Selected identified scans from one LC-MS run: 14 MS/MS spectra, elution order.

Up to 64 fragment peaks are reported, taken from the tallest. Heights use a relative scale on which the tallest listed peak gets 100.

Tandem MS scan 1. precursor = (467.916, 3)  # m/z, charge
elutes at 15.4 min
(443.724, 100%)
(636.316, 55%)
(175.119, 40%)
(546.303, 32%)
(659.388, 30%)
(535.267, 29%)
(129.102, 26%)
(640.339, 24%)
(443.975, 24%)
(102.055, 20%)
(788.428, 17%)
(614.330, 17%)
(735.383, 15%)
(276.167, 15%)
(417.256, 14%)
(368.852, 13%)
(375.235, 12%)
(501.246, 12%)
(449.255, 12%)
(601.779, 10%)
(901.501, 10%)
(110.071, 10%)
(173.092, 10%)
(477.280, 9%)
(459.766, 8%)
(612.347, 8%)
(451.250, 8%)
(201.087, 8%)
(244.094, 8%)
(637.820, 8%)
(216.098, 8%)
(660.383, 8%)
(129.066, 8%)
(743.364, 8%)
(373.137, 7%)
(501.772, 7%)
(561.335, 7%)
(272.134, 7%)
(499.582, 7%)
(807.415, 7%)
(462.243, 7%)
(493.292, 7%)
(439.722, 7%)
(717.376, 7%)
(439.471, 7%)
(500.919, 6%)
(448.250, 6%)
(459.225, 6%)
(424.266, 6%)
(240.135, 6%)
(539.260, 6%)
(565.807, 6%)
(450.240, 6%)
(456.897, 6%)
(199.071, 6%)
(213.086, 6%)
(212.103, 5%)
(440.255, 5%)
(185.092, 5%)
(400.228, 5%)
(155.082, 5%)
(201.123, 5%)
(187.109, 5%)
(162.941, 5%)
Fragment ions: immonium E at 102.06, y1+ at 175.12, internal NEE at 373.14, y3-NH3+ at 400.23, y3+ at 417.26, y7++ at 451.25, precursor-NH3+++ at 462.24, y4+ at 546.30, y5+ at 659.39, b6+ at 743.36, y6+ at 788.43, y7+ at 901.50
Best match: KNEELELENKR, confident, 99%
Modifications: none | Formula: C58H100N18O22 | Bond coverage: 6 of 10 | Residues the ladder does not order: K1-E4, N9-K10

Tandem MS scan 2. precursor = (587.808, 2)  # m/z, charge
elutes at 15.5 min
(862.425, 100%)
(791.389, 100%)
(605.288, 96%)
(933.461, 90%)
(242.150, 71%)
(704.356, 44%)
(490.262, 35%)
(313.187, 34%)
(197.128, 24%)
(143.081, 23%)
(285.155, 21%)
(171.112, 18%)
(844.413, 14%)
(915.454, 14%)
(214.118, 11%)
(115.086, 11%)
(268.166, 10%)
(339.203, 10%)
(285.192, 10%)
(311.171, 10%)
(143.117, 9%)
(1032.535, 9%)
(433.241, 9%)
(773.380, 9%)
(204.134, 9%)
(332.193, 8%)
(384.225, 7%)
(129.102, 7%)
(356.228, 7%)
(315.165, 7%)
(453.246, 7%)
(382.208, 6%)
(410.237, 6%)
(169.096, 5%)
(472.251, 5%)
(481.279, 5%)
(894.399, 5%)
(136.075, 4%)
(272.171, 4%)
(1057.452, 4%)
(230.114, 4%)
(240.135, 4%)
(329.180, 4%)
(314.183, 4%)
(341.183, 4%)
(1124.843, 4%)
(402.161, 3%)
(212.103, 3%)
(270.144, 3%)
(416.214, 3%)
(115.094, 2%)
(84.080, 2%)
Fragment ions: immonium K-NH3 at 84.08, internal AA-CO at 115.09, y1-H2O+ at 129.10, internal AA at 143.08, b2+ at 242.15, a3+ at 285.19, b3+ at 313.19, a4+ at 356.23, b4+ at 384.23, y6-H2O+ at 773.38, y6+ at 791.39, y7-H2O+ at 844.41, y7+ at 862.43, y8-H2O+ at 915.45, y8+ at 933.46
Best match: QLAAWDELTK, fairly confident, 90%
Modifications: none | Formula: C53H83N13O17 | Bond coverage: 3 of 9 | Residues the ladder does not order: Q1-L2, W5-K10

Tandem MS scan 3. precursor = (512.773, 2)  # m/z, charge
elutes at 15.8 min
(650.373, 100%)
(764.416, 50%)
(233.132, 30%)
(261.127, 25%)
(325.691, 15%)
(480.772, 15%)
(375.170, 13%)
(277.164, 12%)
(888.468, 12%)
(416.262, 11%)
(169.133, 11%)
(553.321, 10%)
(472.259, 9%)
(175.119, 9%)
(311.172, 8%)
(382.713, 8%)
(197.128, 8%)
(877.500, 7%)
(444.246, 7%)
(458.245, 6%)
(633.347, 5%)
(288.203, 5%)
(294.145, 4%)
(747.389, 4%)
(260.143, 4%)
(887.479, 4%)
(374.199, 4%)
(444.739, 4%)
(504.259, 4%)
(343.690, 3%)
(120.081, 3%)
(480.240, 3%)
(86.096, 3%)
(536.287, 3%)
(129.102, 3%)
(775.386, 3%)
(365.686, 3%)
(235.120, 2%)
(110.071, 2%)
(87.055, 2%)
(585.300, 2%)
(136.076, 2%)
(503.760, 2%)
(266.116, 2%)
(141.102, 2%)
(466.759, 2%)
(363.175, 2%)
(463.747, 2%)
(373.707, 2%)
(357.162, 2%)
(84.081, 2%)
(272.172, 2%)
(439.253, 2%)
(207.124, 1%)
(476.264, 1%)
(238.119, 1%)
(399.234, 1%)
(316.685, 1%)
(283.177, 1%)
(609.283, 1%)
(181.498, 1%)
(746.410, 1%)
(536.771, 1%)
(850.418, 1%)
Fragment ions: immonium L/I at 86.10, immonium N at 87.06, immonium H at 110.07, y1+ at 175.12, b2-CH4SO+ at 197.13, internal PH-CO at 207.12, a2+ at 233.13, internal PH at 235.12, b2+ at 261.13, y4++ at 277.16, y2+ at 288.20, b3-CH4SO+ at 311.17, y5++ at 325.69, b3-H2O+ at 357.16, internal PHQ at 363.18, y6-NH3++ at 374.20, b3+ at 375.17, y6++ at 382.71, y3-NH3+ at 399.23, y3+ at 416.26, y7++ at 439.25, internal PHQL at 476.26, precursor-CH4SO++ at 480.77, precursor-NH3++ at 504.26, y4+ at 553.32, b5+ at 609.28, y5-NH3+ at 633.35, y5+ at 650.37, y6-NH3+ at 747.39, y6+ at 764.42, b7+ at 850.42, y7+ at 877.50
Best match: M[Oxidation]LNPHQLR, confident, 99%
Modifications: oxidation on M1 | Formula: C43H73N15O12S | Bond coverage: 7 of 7 | Residues the ladder does not order: none

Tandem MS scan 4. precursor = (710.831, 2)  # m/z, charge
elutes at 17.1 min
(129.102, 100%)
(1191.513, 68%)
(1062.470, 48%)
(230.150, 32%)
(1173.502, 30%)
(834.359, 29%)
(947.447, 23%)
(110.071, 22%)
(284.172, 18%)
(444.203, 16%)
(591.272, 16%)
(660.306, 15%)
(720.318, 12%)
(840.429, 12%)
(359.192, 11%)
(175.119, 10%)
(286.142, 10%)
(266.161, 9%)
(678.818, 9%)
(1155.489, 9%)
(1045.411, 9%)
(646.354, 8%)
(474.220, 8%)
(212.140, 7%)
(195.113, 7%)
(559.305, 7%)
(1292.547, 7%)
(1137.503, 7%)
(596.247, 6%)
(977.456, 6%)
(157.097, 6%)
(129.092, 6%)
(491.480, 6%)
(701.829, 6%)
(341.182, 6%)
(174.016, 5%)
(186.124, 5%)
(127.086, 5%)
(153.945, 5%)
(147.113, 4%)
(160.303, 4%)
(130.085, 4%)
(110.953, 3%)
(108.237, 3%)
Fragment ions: immonium H at 110.07, y1-H2O+ at 129.10, y1-NH3+ at 130.09, y1+ at 147.11, b2-H2O+ at 212.14, b2+ at 230.15, y2-H2O+ at 266.16, y2+ at 284.17, b3-H2O+ at 341.18, b3+ at 359.19, y3+ at 444.20, b4+ at 474.22, y4+ at 591.27, y10++ at 660.31, precursor-H2O++ at 701.83, y5+ at 720.32, y6+ at 834.36, y7+ at 947.45, b8+ at 977.46, y8+ at 1062.47, y9-H2O+ at 1173.50, y9+ at 1191.51
Best match: TKEDLNEFC[Carbamidomethyl]HK, confident, 99%
Modifications: carbamidomethylation on C9 | Formula: C60H93N17O21S | Bond coverage: 10 of 10 | Residues the ladder does not order: none

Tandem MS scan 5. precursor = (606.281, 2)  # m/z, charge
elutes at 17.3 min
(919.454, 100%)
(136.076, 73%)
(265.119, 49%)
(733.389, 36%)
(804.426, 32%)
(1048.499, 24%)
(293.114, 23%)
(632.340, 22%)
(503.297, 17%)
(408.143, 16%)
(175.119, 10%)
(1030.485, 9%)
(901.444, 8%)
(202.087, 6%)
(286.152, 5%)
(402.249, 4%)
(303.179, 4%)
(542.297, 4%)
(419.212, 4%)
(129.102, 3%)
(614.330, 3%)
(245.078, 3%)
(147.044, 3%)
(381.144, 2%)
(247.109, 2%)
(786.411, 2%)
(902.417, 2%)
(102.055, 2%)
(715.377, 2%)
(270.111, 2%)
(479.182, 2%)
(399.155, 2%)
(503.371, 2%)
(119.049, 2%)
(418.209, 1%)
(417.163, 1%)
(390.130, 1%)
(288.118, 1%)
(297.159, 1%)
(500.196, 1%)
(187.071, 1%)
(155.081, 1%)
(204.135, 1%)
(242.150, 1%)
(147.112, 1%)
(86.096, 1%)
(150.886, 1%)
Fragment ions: immonium E at 102.06, immonium Y at 136.08, y1+ at 175.12, internal DA at 187.07, internal ED at 245.08, a2+ at 265.12, internal DAT-H2O at 270.11, y2-NH3+ at 286.15, internal DAT at 288.12, b2+ at 293.11, y2+ at 303.18, b3-H2O+ at 390.13, y3+ at 402.25, b3+ at 408.14, internal EDAT at 417.16, b4+ at 479.18, y4+ at 503.30, y5-H2O+ at 614.33, y5+ at 632.34, y6-H2O+ at 715.38, y6+ at 733.39, y7-H2O+ at 786.41, y7+ at 804.43, y8-H2O+ at 901.44, y8+ at 919.45, y9-H2O+ at 1030.49, y9+ at 1048.50
Best match: YEDATETVQR, confident, 99%
Modifications: none | Formula: C50H78N14O21 | Bond coverage: 9 of 9 | Residues the ladder does not order: none

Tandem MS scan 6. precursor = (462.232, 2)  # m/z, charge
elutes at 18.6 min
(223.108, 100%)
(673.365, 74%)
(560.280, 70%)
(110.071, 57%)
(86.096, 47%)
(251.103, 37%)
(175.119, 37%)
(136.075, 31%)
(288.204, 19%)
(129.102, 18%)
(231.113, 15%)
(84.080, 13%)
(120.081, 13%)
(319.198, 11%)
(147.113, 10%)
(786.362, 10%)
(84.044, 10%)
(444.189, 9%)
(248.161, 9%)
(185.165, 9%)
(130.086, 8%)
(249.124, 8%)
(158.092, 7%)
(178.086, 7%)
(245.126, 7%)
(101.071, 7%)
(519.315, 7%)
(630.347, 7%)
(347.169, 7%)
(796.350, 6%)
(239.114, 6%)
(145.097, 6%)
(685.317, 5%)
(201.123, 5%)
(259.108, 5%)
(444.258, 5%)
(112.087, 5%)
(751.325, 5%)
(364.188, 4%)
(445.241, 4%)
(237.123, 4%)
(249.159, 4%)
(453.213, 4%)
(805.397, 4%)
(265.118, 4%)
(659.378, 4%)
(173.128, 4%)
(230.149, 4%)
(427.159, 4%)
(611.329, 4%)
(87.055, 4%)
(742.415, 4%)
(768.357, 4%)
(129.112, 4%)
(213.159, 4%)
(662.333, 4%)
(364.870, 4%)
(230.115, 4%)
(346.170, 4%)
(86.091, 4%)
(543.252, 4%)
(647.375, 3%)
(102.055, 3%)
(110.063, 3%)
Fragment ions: immonium L/I at 86.10, immonium N at 87.06, immonium R-NH3 at 112.09, immonium R at 129.11, immonium Y at 136.08, y1-NH3+ at 158.09, y1+ at 175.12, internal IV-CO at 185.17, internal IV at 213.16, a2+ at 223.11, b2+ at 251.10, y3+ at 347.17, b3+ at 364.19, y4-NH3+ at 444.19, b4-H2O+ at 445.24, y5-NH3+ at 543.25, y5+ at 560.28, y6+ at 673.37
Best match: SYIVNGDR, confident, 99%
Modifications: none | Formula: C39H62N12O14 | Bond coverage: 4 of 7 | Residues the ladder does not order: S1-Y2, V4-N5, G6-D7

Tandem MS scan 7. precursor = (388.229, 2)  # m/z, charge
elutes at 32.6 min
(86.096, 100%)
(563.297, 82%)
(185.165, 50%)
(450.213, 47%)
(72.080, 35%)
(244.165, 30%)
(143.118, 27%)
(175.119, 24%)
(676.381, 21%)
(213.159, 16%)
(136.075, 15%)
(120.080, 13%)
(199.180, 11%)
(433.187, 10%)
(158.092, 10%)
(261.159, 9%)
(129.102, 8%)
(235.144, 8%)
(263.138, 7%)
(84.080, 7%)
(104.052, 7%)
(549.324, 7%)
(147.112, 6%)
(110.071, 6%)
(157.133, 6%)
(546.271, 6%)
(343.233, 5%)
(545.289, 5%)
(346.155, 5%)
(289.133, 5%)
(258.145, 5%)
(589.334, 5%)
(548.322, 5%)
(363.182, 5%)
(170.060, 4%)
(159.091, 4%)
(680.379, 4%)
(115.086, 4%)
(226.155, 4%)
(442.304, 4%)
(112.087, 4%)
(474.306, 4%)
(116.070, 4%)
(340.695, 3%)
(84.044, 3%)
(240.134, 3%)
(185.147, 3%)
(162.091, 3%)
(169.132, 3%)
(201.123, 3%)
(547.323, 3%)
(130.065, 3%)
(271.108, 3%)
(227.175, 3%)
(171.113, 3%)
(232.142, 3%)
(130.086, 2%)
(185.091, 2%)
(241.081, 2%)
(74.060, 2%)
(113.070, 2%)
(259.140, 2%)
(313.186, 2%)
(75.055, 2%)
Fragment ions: immonium V at 72.08, immonium L/I at 86.10, immonium M at 104.05, immonium R-NH3 at 112.09, y1-NH3+ at 158.09, y1+ at 175.12, a2+ at 185.17, internal LI-CO at 199.18, internal IS at 201.12, b2+ at 213.16, internal LI at 227.18, internal ISG-H2O at 240.13, internal ISG at 258.15, y2-NH3+ at 289.13, y3-NH3+ at 346.16, y3+ at 363.18, y4-NH3+ at 433.19, y4+ at 450.21, y5-H2O+ at 545.29, y5-NH3+ at 546.27, y5+ at 563.30, y6+ at 676.38
Best match: VLISGMR, confident, 99%
Modifications: none | Formula: C33H62N10O9S | Bond coverage: 5 of 6 | Residues the ladder does not order: G5-M6

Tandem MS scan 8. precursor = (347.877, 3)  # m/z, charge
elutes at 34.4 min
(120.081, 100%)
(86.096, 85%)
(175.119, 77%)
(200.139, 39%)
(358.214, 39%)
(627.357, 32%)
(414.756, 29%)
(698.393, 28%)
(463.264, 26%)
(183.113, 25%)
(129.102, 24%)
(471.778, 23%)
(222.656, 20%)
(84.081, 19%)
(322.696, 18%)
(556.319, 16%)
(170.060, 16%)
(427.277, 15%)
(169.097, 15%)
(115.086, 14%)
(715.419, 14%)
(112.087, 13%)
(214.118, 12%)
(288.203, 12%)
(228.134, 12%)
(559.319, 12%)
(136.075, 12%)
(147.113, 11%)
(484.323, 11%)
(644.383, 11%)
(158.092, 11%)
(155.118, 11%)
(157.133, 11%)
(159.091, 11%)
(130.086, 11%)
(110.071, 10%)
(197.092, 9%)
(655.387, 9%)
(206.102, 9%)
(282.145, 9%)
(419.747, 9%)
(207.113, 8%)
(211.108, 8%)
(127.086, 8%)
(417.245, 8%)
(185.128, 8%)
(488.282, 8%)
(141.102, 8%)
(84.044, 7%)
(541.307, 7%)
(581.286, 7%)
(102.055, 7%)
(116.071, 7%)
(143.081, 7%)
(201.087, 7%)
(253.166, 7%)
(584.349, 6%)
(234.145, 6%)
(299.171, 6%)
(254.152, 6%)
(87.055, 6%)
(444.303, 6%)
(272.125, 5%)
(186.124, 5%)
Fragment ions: immonium E-H2O at 84.04, immonium L/I at 86.10, immonium N at 87.06, immonium E at 102.06, immonium R-NH3 at 112.09, internal AA-CO at 115.09, internal AA at 143.08, internal LA-CO at 157.13, y1-NH3+ at 158.09, y1+ at 175.12, internal LA at 185.13, a2+ at 186.12, b2-NH3+ at 197.09, internal NL-CO at 200.14, internal AE at 201.09, b2+ at 214.12, y3++ at 222.66, internal NL at 228.13, internal AAE at 272.13, internal NLA at 299.17, y5++ at 322.70, y6++ at 358.21, y7++ at 414.76, y3-NH3+ at 427.28, y3+ at 444.30, y8-NH3++ at 463.26, y8++ at 471.78, y4-NH3+ at 556.32, y5-NH3+ at 627.36, y5+ at 644.38, y6-NH3+ at 698.39, y6+ at 715.42
Best match: VNLAAELRR, confident, 99%
Modifications: none | Formula: C44H80N16O13 | Bond coverage: 6 of 8 | Residues the ladder does not order: A5-E6, L7-R8

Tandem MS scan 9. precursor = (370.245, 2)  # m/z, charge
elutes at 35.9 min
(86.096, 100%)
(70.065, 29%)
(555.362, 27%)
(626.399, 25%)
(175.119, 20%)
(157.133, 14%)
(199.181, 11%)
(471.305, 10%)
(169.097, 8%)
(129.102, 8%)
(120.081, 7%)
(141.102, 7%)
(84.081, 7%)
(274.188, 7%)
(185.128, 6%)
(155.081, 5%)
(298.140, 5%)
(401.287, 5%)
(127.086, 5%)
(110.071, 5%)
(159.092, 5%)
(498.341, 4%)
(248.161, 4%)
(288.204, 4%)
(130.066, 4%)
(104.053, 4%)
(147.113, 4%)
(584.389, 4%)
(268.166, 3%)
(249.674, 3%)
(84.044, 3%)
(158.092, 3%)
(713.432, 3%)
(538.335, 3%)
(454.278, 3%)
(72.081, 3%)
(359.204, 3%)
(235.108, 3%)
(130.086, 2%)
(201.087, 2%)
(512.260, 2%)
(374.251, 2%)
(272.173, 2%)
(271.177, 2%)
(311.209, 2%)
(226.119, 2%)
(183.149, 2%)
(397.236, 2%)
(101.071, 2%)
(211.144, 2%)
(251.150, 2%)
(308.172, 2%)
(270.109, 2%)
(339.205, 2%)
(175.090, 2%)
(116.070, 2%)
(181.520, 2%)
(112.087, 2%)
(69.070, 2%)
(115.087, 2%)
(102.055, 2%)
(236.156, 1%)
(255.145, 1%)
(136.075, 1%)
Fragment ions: immonium P at 70.07, immonium L/I at 86.10, immonium R-NH3 at 112.09, internal GP-CO at 127.09, internal GP at 155.08, a2+ at 157.13, y1-NH3+ at 158.09, y1+ at 175.12, internal PL-CO at 183.15, b2+ at 185.13, internal PL at 211.14, internal AGP at 226.12, y4++ at 249.67, internal GPL at 268.17, y2-NH3+ at 271.18, y2+ at 288.20, a4+ at 311.21, b4+ at 339.21, y3+ at 401.29, y4+ at 498.34, y5-NH3+ at 538.34, y5+ at 555.36, y6+ at 626.40
Best match: LAGPLIR, confident, 99%
Modifications: none | Formula: C34H62N10O8 | Bond coverage: 6 of 6 | Residues the ladder does not order: none

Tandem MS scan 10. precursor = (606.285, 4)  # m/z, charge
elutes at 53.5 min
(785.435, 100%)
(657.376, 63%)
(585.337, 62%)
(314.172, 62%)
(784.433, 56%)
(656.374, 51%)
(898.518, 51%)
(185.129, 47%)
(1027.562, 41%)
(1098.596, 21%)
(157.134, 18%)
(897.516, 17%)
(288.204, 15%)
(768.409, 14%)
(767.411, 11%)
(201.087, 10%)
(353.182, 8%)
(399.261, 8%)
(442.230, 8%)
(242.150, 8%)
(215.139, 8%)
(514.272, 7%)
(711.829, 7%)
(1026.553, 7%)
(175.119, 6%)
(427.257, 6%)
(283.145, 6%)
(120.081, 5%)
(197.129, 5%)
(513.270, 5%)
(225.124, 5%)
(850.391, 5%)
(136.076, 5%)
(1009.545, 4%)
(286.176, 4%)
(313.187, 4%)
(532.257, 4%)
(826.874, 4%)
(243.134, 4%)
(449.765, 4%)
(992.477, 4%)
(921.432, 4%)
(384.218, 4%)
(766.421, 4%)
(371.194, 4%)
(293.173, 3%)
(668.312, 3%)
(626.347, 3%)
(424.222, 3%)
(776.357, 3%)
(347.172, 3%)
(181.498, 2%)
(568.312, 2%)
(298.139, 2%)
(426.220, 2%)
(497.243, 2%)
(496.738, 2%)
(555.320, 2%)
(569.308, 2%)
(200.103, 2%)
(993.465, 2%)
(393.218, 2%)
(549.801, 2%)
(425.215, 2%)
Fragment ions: immonium F at 120.08, immonium Y at 136.08, y1+ at 175.12, a2+ at 283.15, y4+ at 426.22, y10++ at 496.74, y10++ iso1 at 497.24, y11++ at 532.26, y14++ at 668.31, y15++ at 711.83, y16++ at 776.36, y17++ at 826.87, y8+ at 850.39, y9+ at 921.43, y10+ at 992.48
Best match: YFQAFLTESGSQAAAHSAEHGGR, fairly confident, 90%
Modifications: none | Formula: C105H152N32O35 | Bond coverage: 10 of 22 | Residues the ladder does not order: Y1-L6, G10-Q12, H16-E19, H20-G22

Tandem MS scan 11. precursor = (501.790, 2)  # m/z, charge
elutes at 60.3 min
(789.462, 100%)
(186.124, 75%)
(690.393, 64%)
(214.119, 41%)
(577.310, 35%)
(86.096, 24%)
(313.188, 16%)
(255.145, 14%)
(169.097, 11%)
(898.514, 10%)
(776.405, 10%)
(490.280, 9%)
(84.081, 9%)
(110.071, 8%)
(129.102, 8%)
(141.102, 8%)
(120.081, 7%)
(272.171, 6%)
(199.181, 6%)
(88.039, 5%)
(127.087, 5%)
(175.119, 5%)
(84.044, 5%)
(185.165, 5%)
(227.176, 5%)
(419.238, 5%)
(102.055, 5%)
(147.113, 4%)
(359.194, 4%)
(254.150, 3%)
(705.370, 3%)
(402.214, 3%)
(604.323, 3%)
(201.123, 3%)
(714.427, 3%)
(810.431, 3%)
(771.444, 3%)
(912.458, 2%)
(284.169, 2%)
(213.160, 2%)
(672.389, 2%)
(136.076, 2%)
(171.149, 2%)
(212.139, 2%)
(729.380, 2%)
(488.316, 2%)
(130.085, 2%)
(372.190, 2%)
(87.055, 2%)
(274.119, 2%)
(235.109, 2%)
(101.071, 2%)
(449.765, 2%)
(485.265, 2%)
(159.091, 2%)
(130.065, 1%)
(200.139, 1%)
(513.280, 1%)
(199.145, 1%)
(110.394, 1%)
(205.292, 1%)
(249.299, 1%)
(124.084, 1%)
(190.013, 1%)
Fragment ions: immonium L/I at 86.10, a1+ at 87.06, immonium F at 120.08, internal VV-CO at 171.15, y1+ at 175.12, internal VL-CO at 185.17, a2+ at 186.12, internal VV at 199.15, internal LS at 201.12, internal VL at 213.16, b2+ at 214.12, y2-NH3+ at 255.15, y2+ at 272.17, b3+ at 313.19, y3-NH3+ at 402.21, y3+ at 419.24, y4+ at 490.28, y5+ at 577.31, y6-H2O+ at 672.39, y6+ at 690.39, y7-H2O+ at 771.44, y7+ at 789.46
Best match: NVVLSAFPR, confident, 99%
Modifications: none | Formula: C46H75N13O12 | Bond coverage: 7 of 8 | Residues the ladder does not order: N1-V2

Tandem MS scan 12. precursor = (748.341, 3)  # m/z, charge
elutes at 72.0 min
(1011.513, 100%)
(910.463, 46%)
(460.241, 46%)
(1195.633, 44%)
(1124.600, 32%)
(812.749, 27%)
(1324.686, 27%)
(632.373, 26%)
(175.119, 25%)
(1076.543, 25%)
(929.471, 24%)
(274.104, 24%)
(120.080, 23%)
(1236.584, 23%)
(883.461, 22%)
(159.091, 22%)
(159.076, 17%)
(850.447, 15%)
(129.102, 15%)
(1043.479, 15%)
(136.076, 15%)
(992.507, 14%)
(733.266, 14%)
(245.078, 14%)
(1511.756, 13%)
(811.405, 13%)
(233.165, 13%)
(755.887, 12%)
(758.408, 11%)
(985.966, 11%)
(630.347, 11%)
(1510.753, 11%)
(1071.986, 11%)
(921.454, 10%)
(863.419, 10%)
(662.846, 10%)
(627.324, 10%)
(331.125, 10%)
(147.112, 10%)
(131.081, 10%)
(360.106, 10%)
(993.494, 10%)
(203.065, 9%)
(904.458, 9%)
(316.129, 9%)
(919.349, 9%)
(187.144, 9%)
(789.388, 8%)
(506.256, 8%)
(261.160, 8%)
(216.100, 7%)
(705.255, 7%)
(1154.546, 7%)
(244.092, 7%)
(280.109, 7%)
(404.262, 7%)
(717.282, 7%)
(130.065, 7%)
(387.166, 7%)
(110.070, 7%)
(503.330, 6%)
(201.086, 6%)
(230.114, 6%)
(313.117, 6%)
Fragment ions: a2+ at 131.08, immonium Y at 136.08, b2+ at 159.08, immonium W at 159.09, y1+ at 175.12, internal EA at 201.09, internal DS at 203.07, internal SQ at 216.10, internal DE at 245.08, b3+ at 274.10, internal DSQ-H2O at 313.12, internal WE at 316.13, internal DSQ at 331.13, internal DED at 360.11, internal WEA at 387.17, y3+ at 404.26, y4+ at 503.33, y8++ at 506.26, y5+ at 632.37, y11++ at 662.85, b7+ at 733.27, y12++ at 755.89, y13-NH3++ at 811.41, y14++ at 863.42, y7+ at 910.46, b8+ at 919.35, y8-H2O+ at 993.49, y8+ at 1011.51, y9+ at 1124.60, y10+ at 1195.63, y11+ at 1324.69, y12+ at 1510.75, y12+ iso1 at 1511.76
Best match: TGDEDSQWEAITYDEVTKR, confident, 99%
Modifications: none | Formula: C95H143N25O38 | Bond coverage: 13 of 18 | Residues the ladder does not order: T1-G2, E4-D5, S6-Q7, Y13-D14, T17-K18

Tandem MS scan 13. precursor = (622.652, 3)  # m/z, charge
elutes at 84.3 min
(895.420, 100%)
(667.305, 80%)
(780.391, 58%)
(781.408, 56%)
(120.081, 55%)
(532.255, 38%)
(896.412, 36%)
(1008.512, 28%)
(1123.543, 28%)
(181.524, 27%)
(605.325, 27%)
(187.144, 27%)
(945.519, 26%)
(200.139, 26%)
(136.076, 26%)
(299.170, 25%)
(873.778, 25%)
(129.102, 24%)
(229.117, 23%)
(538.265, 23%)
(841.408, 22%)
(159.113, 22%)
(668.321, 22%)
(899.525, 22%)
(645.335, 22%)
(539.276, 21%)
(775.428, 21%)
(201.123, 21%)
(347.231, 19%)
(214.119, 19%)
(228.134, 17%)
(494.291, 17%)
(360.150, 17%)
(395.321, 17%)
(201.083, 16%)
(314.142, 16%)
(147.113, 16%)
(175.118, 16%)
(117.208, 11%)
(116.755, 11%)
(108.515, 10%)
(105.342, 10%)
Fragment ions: immonium F at 120.08, y1-H2O+ at 129.10, immonium Y at 136.08, y1+ at 147.11, internal NL-CO at 200.14, internal LD-CO at 201.12, internal VN at 214.12, internal NL at 228.13, internal LD at 229.12, internal NAL at 299.17, b5+ at 532.26, y4+ at 538.27, b6+ at 645.34, y5+ at 667.31, y6+ at 780.39, y7+ at 895.42, y8+ at 1008.51
Best match: AFQNALVNLDIENNYK, confident, 99%
Modifications: none | Formula: C83H128N22O27 | Bond coverage: 8 of 15 | Residues the ladder does not order: A1-A5, V7-N8, N13-Y15

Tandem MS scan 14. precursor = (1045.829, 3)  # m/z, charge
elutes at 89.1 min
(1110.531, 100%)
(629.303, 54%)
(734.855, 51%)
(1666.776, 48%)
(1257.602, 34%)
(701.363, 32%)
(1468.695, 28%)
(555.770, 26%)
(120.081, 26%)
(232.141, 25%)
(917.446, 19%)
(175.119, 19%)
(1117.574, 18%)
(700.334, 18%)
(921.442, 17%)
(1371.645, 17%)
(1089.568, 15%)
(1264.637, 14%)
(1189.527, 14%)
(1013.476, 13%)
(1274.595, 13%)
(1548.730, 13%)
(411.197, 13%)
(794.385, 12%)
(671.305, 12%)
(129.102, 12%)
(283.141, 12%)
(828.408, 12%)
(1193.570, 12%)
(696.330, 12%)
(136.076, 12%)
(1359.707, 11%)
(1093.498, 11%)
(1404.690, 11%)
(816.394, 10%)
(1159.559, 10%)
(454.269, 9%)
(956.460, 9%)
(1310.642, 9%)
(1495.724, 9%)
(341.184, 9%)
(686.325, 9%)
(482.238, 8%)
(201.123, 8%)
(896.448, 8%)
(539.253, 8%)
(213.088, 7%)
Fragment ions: immonium F at 120.08, immonium Y at 136.08, y1+ at 175.12, y2+ at 232.14, internal PGQ at 283.14, internal PGSV at 341.18, internal PGQQ at 411.20, b5+ at 454.27, internal PGQQA at 482.24, y11++ at 555.77, y6+ at 629.30, y7+ at 700.33, y8+ at 828.41, b10+ at 896.45, y9+ at 956.46, y10+ at 1013.48, y11-NH3+ at 1093.50, y11+ at 1110.53, b13-H2O+ at 1193.57, y12+ at 1257.60, b14+ at 1310.64, y13+ at 1404.69, y15+ at 1548.73
Best match: LPGSVPSSGNLDSVNYGSFFPGQQAPQGDGR, fairly confident, 90%
Modifications: none | Formula: C136H203N39O47 | Bond coverage: 14 of 30 | Residues the ladder does not order: L1-V5, P6-N10, L11-V14, N15-Y16, G17-S18, P26-D29

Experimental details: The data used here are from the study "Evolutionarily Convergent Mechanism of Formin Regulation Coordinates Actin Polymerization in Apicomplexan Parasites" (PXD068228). Taxonomy: Toxoplasma gondii ME49. Sample conditions: strain: ME49; extract: in-gel tryptic digest. Proteins were subjected to digestion with trypsin. The instrument in this experiment was Orbitrap Eclipse.